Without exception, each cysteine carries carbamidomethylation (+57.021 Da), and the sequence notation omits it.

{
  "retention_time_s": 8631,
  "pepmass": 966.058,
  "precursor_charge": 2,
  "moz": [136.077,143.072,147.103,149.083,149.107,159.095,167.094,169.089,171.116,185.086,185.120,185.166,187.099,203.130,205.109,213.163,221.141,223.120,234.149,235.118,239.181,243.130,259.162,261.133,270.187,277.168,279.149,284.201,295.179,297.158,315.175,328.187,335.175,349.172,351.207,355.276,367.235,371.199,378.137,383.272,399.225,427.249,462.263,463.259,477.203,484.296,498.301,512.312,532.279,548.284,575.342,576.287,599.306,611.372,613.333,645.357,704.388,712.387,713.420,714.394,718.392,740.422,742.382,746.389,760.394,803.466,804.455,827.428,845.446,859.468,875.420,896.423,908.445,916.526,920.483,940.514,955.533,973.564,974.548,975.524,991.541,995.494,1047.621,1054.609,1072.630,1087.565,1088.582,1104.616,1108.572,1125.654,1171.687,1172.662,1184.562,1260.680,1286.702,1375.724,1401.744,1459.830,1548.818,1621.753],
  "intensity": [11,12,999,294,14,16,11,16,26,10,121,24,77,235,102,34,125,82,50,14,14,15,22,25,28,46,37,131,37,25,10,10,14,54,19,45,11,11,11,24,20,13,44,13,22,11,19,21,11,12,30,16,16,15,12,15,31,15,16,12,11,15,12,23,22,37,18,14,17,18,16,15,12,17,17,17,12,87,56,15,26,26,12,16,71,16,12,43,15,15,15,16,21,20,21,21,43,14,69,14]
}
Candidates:
  SLSGTGRSLVGSWLKLNR - 90%
Mods: none | Explained intensity: 8% | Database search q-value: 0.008 | From protein: Uncharacterized protein KIAA0930 (KIAA0930, Q6ICG6) | Measured neutral mass: 1930.101 Da | Order taken from the database: S1-S8, S12-L14, K15-R18
Peak identities:
718.39,a8
746.39,b8
859.47,b9
916.53,y7
940.51,b10-H2O
955.53,y8-H2O
973.56,y8
1054.61,y9-H2O
1072.63,y9
1401.74,b14

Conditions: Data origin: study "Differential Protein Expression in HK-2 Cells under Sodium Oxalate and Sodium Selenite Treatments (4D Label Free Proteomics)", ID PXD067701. Organism: Homo sapiens. The sample: strain: HK-2; material: cells; treatment: sodium oxalate. Digested with trypsin. Fragment spectra were generated by HCD and measured on Q Exactive.